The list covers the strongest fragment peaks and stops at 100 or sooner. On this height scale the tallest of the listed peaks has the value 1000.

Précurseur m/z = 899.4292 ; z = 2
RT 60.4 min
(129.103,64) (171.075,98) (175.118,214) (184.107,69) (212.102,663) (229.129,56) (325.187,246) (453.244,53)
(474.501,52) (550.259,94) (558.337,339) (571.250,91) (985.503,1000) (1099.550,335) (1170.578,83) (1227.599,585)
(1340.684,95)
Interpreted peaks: 985.50 is y9, 212.10 is internal PN, 1227.60 is y12, 558.34 is y5, 1099.55 is y10, 325.19 is internal PNL, 175.12 is y1, 1340.68 is y13, 571.25 is b5, 1170.58 is y11, 184.11 is internal PN-CO, 453.24 is internal PNLGA
Leading candidate: DMPNLGANPTNDGNLVR - fairly confident
Mass error: -2.1 ppm
Share of listed intensity explained: 91%
Bonds covered: 7 of 16
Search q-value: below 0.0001
Measured neutral mass: 1796.844 Da
Order taken from the database: D1-N4, P9-D12, G13-V16

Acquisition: The sample was obtained from Microbacterium sp. Sample details: strain: HG3. Digest: trypsin. The spectra were recorded on Q Exactive HF.